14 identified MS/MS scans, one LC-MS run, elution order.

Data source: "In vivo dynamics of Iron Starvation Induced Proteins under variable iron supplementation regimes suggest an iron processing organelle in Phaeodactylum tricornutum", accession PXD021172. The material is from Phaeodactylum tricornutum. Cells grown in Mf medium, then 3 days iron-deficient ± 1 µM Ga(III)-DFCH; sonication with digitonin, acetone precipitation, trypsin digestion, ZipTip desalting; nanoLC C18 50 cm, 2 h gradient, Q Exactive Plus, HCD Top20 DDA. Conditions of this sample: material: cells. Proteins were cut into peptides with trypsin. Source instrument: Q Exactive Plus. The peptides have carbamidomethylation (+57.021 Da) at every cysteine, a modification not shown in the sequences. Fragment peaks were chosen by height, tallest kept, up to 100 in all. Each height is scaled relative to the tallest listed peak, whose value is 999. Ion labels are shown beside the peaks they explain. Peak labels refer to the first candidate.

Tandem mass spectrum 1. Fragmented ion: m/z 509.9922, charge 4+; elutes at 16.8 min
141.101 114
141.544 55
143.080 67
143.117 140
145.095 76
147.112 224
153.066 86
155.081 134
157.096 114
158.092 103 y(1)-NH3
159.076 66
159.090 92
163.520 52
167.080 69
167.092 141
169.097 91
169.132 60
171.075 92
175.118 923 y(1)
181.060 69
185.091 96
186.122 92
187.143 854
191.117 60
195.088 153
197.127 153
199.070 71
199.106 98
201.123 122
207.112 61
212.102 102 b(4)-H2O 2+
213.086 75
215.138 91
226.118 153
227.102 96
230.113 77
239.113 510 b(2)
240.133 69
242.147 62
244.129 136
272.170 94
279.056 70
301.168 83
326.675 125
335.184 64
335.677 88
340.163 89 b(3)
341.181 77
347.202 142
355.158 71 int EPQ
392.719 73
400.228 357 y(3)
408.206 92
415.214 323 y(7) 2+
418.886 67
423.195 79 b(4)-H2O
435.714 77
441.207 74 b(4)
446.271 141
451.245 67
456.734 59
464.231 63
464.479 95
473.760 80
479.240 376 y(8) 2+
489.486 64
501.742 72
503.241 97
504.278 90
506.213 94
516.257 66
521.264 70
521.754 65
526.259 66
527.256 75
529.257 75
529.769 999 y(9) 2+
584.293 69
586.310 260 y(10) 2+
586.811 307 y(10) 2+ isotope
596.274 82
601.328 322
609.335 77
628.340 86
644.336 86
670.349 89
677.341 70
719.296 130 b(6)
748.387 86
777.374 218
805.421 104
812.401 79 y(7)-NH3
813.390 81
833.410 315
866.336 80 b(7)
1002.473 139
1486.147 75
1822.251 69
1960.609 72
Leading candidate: THTTYDM(+15.99)ITQSGREPQR, 0.99
Modified residues: oxidation on M7 | Intensity explained: 36% | Residues the ladder does not order: T1-H2, Y5-D6, S11-E14, P15-Q16

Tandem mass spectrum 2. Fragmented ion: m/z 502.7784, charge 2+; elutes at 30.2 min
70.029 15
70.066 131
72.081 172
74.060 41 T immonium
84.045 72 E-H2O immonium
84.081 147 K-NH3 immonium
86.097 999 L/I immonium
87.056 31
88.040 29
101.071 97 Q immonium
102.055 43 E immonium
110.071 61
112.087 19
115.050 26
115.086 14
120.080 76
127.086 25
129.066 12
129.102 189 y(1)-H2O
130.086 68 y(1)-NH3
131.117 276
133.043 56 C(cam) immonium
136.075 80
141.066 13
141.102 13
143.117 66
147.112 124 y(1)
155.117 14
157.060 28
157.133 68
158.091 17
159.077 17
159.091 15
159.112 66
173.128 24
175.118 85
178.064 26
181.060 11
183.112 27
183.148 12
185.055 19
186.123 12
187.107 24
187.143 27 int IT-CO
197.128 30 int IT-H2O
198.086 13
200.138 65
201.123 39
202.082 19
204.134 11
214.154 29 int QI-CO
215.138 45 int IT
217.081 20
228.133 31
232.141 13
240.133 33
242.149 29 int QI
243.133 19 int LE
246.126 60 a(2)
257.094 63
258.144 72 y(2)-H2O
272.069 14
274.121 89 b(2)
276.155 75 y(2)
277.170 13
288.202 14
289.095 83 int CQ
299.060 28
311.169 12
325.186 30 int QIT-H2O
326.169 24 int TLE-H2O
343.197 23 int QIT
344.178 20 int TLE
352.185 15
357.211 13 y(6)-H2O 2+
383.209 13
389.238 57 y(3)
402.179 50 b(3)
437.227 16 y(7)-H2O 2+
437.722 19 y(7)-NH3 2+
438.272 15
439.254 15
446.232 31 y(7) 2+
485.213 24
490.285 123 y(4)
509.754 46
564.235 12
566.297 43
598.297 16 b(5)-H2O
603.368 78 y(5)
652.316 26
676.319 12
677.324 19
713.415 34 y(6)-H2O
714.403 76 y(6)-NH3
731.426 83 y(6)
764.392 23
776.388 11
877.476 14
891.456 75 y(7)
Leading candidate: LCQITLEK, 0.99
Modified residues: only the fixed ones | Intensity explained: 59% | Residues the ladder does not order: none

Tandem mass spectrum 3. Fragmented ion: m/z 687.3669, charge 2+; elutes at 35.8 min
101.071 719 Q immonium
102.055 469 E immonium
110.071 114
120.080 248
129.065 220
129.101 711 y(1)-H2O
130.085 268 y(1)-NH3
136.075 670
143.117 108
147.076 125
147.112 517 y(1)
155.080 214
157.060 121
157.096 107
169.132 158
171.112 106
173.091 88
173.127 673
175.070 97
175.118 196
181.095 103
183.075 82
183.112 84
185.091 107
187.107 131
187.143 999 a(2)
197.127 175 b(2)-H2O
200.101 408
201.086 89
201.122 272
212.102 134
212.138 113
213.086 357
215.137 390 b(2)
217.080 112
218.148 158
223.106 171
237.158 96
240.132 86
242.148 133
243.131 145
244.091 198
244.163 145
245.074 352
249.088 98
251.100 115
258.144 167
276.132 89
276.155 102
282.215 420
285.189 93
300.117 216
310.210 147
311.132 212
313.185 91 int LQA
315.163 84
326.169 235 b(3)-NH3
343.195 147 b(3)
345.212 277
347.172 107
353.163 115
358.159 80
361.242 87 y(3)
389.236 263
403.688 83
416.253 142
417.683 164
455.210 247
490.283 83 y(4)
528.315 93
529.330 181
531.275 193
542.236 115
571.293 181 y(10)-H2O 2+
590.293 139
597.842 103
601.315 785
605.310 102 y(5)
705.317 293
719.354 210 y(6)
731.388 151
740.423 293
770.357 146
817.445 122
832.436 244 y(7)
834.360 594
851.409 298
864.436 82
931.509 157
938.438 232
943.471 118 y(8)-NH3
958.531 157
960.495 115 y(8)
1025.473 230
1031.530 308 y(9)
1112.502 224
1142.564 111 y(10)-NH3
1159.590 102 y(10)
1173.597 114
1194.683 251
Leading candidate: TLQAQLNDETLK, 0.99
Modified residues: none | Intensity explained: 30% | Residues the ladder does not order: T1-L2, T10-L11
Looks chimeric with: M(+15.99)KASGVDELSSSYSPDLEK (3+), giving 276.16 [y(2)], 347.17 [b(3)], 389.24 [y(3)], 590.29 [b(6)], 601.32 [y(5)], 705.32 [b(7)], 834.36 [b(8)], 851.41 [y(7)], 938.44 [y(8)], 1025.47 [y(9)], 1112.50 [y(10)]

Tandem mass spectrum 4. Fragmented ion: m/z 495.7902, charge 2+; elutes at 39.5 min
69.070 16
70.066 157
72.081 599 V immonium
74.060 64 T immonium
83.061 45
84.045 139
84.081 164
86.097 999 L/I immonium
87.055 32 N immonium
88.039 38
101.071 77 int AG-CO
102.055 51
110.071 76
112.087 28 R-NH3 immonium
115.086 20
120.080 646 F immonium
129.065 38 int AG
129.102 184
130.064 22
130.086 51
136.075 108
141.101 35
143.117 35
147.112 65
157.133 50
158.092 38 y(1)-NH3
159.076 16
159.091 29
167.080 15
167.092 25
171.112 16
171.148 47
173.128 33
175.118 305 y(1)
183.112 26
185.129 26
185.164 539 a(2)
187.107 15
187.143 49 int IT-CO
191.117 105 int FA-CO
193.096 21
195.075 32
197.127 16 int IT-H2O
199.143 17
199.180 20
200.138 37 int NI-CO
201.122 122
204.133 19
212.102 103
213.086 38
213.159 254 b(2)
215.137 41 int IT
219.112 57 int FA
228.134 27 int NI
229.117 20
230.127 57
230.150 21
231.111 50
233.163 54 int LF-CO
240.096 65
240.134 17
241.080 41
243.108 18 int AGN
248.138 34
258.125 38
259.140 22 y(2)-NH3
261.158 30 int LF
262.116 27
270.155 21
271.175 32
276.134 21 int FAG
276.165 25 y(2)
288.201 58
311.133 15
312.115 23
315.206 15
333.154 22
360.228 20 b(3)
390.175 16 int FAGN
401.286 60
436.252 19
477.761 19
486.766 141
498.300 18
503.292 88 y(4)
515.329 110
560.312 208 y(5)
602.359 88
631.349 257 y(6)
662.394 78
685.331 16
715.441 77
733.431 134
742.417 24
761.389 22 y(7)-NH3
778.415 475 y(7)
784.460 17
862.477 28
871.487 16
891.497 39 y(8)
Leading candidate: VLFAGNITR, 0.99
Modified residues: none | Intensity explained: 62% | Residues the ladder does not order: N6-I7
Looks chimeric with: QEAFNIIR (2+), giving 288.20 [y(2)], 401.29 [y(3)], 515.33 [y(4)], 662.39 [y(5)], 733.43 [y(6)], 862.48 [y(7)]

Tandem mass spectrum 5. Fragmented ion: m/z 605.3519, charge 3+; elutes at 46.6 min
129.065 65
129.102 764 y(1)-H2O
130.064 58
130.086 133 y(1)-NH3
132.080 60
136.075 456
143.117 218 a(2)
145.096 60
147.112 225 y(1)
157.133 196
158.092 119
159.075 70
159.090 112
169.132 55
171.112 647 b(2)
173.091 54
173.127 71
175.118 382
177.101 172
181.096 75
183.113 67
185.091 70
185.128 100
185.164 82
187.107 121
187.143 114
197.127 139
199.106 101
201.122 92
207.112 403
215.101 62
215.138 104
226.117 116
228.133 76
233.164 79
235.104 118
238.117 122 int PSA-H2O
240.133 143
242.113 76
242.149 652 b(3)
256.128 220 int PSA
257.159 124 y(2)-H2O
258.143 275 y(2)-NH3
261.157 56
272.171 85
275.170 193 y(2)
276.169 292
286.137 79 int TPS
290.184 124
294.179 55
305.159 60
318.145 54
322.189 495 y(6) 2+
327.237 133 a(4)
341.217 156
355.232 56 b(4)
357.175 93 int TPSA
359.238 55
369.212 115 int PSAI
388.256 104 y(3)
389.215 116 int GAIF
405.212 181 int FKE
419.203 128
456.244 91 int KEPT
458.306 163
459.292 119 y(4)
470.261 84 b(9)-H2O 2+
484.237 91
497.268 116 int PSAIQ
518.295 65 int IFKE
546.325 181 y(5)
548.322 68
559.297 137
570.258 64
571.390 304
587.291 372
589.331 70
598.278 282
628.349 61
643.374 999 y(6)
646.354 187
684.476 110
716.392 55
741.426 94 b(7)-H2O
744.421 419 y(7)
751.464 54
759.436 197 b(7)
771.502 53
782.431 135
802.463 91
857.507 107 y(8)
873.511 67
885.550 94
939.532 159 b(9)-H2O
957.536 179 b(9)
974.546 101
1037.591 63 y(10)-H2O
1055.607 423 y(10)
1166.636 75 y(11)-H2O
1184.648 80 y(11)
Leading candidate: IGAIFKEPTITPSAIQK, 0.99
Modified residues: none | Intensity explained: 52% | Residues the ladder does not order: I1-G2, F5-K6, P8-T9

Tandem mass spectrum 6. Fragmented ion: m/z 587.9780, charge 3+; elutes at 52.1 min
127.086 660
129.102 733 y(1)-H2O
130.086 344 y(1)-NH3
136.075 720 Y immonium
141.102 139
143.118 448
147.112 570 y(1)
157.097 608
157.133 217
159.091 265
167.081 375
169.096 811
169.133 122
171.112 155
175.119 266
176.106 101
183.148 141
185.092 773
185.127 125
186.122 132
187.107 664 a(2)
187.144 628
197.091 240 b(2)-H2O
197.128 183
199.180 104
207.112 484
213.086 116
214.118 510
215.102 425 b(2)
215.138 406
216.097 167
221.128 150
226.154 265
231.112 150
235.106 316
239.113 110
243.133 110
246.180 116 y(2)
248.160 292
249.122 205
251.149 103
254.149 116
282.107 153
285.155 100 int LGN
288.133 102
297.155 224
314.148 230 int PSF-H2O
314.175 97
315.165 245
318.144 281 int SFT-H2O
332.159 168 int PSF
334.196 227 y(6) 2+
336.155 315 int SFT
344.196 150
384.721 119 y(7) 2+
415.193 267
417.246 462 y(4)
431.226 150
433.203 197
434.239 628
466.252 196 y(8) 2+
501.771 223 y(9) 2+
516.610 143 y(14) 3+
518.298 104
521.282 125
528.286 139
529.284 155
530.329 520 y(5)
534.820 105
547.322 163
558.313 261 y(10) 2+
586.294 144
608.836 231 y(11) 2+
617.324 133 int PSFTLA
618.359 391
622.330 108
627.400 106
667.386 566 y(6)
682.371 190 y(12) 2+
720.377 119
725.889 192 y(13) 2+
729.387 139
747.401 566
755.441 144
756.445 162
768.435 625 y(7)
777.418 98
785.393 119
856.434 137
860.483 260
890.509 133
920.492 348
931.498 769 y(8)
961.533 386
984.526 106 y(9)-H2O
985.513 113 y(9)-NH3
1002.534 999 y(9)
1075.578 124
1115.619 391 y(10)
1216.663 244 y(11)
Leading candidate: VDPSFTLAYTHLGNVK, 0.99
Modified residues: none | Intensity explained: 42% | Residues the ladder does not order: V1-D2, G13-N14

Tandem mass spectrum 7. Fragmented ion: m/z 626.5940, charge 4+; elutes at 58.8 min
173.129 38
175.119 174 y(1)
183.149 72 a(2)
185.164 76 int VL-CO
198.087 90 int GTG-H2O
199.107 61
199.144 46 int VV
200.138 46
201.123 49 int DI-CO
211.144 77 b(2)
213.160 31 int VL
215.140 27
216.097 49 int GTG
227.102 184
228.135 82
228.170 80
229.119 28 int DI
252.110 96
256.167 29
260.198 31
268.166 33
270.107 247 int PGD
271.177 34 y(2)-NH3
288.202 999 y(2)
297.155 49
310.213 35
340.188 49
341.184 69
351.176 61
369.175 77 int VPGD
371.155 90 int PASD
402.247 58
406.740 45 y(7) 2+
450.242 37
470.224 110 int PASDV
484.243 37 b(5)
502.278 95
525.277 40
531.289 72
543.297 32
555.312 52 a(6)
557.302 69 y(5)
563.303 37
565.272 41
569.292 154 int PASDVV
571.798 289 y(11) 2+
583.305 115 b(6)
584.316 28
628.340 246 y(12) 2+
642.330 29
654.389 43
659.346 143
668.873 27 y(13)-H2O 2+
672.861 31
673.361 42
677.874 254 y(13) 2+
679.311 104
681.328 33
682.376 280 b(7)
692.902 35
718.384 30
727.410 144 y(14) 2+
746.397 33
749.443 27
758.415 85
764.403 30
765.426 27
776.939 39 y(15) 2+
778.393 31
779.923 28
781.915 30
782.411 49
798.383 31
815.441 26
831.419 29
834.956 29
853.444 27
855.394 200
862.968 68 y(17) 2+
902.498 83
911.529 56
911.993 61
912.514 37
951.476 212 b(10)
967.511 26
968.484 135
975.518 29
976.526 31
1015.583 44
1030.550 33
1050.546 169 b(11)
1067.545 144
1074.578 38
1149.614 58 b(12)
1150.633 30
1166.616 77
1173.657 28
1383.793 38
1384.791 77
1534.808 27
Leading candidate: IPASDVVPGDVVVLGTGDRVPGDIR, 0.99
Modified residues: none | Intensity explained: 56% | Residues the ladder does not order: I1-P2, A3-D5, G9-D10, G15-D18, R19-V20, P21-D23

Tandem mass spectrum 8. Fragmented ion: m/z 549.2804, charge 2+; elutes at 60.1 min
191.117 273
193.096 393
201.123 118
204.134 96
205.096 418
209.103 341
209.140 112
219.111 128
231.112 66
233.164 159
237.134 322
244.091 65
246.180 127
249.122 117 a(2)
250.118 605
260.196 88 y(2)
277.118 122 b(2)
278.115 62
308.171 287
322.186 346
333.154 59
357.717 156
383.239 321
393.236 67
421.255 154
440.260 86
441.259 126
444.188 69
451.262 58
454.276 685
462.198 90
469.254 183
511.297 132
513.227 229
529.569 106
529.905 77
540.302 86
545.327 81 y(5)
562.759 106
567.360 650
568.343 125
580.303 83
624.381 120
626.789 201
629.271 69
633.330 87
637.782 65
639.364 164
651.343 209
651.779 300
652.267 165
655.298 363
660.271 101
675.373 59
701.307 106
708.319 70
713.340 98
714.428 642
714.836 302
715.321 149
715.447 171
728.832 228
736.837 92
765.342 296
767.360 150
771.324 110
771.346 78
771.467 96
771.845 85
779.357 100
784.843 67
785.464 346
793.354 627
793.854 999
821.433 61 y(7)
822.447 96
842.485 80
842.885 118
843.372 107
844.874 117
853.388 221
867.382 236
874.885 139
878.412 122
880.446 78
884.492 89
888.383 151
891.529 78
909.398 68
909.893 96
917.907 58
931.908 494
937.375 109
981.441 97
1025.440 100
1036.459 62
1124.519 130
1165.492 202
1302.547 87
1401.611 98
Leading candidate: EFFEGLDLK, 0.85; else something else, 0.15
Modified residues: none | Intensity explained: 3% | Residues the ladder does not order: E1-F2, F3-E4, G5-D7, L8-K9

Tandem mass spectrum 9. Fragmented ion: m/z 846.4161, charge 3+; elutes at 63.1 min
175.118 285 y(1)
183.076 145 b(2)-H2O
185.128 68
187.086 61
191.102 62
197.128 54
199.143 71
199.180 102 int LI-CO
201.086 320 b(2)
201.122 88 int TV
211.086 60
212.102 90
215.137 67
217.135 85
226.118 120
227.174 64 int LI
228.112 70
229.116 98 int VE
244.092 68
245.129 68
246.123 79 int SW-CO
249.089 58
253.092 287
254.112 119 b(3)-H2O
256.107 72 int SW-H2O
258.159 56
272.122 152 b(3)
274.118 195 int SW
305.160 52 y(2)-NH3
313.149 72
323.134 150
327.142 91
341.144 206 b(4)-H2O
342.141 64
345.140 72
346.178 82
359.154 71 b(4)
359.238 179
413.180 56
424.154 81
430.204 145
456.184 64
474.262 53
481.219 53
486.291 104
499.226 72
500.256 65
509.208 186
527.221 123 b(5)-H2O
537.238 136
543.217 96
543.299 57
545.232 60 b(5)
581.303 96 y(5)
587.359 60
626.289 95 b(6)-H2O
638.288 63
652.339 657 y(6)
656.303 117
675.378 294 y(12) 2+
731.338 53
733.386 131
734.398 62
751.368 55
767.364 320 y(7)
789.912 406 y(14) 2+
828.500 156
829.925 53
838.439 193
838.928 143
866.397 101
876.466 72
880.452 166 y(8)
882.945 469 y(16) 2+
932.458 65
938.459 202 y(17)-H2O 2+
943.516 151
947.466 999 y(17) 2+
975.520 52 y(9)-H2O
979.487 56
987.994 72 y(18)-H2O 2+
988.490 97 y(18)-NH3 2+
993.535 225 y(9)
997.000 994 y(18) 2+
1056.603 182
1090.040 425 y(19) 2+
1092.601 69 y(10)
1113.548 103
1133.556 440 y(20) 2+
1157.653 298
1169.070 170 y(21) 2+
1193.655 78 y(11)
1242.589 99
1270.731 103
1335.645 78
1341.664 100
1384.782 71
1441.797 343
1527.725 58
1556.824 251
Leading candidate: EAASWVEADNDRTVLIDASTAFR, 0.99
Modified residues: none | Intensity explained: 57% | Residues the ladder does not order: E1-A2, A8-D9, N10-D11, S19-F22

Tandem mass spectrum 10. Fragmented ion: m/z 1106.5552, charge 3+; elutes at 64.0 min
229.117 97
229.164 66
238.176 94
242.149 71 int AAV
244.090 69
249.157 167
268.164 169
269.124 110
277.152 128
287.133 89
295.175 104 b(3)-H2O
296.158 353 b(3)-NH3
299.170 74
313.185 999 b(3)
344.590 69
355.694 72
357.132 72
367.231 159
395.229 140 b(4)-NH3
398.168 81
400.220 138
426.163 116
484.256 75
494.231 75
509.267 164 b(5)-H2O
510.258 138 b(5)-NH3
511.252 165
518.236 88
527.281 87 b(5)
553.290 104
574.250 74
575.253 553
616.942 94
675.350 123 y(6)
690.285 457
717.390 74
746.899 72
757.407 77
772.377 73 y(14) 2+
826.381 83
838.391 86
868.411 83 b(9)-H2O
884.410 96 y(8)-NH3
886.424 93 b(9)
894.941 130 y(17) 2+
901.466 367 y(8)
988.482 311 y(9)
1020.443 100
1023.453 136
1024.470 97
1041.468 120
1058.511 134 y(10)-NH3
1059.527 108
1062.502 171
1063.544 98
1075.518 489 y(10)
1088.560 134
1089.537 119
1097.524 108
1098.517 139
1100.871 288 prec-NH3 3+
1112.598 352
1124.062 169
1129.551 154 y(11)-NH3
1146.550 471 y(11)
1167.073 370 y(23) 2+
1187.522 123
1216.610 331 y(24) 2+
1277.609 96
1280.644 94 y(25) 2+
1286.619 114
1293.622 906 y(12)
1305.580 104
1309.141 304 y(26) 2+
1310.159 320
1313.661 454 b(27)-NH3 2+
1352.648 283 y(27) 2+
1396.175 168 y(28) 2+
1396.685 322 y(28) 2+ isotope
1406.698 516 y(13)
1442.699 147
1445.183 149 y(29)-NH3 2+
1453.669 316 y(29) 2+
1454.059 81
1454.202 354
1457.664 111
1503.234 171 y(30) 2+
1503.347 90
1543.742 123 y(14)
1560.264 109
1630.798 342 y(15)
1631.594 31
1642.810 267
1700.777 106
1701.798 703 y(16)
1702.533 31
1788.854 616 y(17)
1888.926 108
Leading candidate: QAIVDSSGQVSSSALVSASHLFASSPECAAVVR, 0.99
Modified residues: only the fixed ones | Intensity explained: 58% | Residues the ladder does not order: Q1-I3, S11-V16, P26-E27, C28-R33

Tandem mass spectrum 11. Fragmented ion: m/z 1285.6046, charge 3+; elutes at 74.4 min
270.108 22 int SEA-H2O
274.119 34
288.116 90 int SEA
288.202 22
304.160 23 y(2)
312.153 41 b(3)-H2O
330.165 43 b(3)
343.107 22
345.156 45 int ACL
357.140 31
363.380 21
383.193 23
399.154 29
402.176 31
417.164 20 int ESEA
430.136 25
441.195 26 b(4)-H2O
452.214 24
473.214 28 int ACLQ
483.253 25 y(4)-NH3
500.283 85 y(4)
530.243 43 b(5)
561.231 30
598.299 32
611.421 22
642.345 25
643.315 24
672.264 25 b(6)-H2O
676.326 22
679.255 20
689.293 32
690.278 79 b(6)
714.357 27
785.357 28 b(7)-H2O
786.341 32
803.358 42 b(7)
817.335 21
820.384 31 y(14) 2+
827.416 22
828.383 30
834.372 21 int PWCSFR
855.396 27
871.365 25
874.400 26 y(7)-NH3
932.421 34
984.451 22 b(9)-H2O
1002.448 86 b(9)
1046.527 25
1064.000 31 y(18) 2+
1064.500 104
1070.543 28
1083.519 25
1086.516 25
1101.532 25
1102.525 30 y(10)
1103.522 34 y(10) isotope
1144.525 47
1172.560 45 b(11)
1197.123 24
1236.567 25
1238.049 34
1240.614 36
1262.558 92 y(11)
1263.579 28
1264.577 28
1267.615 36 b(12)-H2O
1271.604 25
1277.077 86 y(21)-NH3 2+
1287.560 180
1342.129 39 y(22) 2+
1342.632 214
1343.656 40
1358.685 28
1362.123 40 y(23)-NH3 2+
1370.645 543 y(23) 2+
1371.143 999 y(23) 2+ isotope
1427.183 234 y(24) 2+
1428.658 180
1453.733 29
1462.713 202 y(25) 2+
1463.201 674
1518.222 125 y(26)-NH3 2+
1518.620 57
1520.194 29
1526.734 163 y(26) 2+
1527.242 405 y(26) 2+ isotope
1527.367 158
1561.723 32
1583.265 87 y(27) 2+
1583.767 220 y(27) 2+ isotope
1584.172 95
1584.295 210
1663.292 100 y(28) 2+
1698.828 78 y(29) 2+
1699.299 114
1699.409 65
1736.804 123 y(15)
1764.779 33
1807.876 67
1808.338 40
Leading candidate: LESEACLQALGIPWCSFRPTYICGPGNYNPVER, 0.99
Modified residues: only the fixed ones | Intensity explained: 57% | Residues the ladder does not order: L1-S3, I12-C15, S16-R18, T20-I22, G24-N29, P30-V31, E32-R33

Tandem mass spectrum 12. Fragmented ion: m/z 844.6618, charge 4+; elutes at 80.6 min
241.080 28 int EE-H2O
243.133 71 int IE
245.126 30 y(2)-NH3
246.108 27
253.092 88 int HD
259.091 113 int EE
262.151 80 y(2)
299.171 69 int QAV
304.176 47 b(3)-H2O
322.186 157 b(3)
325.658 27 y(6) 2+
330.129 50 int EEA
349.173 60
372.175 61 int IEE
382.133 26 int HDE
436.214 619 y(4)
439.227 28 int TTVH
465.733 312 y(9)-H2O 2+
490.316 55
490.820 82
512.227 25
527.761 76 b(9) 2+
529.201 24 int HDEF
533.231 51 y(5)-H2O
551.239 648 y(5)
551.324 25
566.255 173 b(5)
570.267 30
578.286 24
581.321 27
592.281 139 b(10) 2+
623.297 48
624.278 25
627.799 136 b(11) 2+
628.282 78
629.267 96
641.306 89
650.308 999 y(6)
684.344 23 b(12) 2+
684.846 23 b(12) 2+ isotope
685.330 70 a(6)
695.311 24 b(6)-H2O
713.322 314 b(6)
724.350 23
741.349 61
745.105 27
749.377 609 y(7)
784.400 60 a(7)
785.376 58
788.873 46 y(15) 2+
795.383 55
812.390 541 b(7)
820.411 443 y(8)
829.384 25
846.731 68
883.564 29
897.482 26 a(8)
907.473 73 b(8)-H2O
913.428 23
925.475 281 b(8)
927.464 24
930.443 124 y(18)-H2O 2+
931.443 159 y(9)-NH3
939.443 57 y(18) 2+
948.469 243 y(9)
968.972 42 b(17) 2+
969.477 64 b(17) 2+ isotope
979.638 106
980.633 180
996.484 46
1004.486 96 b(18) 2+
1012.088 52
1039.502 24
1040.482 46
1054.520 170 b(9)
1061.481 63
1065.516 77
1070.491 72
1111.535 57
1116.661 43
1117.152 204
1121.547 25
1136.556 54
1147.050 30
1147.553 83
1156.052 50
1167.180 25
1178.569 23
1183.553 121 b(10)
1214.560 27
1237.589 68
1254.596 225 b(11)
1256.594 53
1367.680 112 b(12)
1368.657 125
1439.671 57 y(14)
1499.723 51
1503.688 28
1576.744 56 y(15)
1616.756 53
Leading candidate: AIHDEFVIEEALMTTVHAM(+15.99)TATQAVVDSSSR, 0.99
Modified residues: oxidation on M19 | Intensity explained: 75% | Residues the ladder does not order: A1-H3, D4-E5, T14-V16, M19-T22, S30-R31

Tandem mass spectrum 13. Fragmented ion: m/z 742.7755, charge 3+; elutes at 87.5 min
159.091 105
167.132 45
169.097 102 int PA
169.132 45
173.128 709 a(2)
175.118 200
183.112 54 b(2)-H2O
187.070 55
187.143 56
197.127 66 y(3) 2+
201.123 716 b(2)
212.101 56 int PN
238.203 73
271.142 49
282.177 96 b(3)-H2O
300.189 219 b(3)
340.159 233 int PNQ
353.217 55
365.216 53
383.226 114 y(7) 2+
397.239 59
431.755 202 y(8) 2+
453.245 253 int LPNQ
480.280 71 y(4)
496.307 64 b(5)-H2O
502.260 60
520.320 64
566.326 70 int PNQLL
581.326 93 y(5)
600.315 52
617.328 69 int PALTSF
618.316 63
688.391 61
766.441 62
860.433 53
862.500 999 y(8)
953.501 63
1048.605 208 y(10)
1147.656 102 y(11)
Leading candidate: TVVTLPNQLLVSVPALTSFVK, 0.90
Modified residues: none | Intensity explained: 78% | Residues the ladder does not order: T1-V2, T4-L10, S12-V13, A15-L16, F19-K21

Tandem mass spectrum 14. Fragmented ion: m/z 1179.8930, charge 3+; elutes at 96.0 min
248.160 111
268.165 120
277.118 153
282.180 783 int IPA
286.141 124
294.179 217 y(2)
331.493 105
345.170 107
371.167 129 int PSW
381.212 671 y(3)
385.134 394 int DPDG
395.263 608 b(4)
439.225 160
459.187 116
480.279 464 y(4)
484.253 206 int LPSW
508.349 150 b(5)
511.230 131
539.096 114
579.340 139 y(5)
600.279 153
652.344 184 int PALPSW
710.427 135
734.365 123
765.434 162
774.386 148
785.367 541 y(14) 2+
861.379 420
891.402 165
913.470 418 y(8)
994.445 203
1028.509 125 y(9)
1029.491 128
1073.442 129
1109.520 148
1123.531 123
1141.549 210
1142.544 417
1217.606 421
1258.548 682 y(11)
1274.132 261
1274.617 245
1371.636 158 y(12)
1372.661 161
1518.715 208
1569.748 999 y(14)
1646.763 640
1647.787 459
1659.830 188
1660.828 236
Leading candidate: LIPALPSWLFDDPDGDSEPTLDDDGNYVVSFK, 0.90
Modified residues: none | Intensity explained: 51% | Residues the ladder does not order: L1-A4, P6-E18, P19-T20, G25-Y27, F31-K32